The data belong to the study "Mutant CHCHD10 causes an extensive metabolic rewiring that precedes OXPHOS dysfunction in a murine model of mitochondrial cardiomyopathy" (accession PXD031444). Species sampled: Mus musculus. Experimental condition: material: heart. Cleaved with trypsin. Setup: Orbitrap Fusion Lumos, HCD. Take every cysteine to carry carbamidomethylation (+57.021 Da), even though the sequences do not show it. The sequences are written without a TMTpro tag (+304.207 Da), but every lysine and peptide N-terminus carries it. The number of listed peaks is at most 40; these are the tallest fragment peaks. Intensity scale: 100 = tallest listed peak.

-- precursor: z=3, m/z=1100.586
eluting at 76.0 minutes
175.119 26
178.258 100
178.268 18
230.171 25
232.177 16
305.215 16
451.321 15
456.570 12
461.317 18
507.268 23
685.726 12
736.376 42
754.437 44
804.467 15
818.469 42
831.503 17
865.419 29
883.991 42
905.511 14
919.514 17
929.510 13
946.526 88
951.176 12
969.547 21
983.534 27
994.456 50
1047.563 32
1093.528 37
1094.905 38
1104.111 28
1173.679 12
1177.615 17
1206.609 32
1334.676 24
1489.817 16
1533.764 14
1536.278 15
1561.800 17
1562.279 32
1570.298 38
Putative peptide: RLQEDKEQMAQQLVEETQGFQR
Match confidence: 99%
PTMs: only the fixed ones; Calculated monoisotopic mass: 3298.7225 Da; Intensity explained: 65%; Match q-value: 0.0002; Protein: Plectin (Plec, Q9QXS1); Residues: 2490-2511; Taxon: Mus musculus; Order not shown by the fragments: L2-E4, K6-E7, T17-Q18, G19-Q21
Labelled peaks: {"175.119": "y1", "507.268": "y4", "736.376": "y6", "865.419": "y7", "994.456": "y8", "1093.528": "y9", "1206.609": "y10", "1334.676": "y11", "1533.764": "y13", "1177.615": "y17++", "461.317": "b1", "831.503": "b4", "946.526": "b5", "754.437": "b7++", "818.469": "b8++", "883.991": "b9++", "919.514": "b10++", "983.534": "b11++", "1047.563": "b12++", "1104.111": "b13++", "929.510": "b5-NH3", "1094.905": "parent-NH3+++", "305.215": "tag ion"}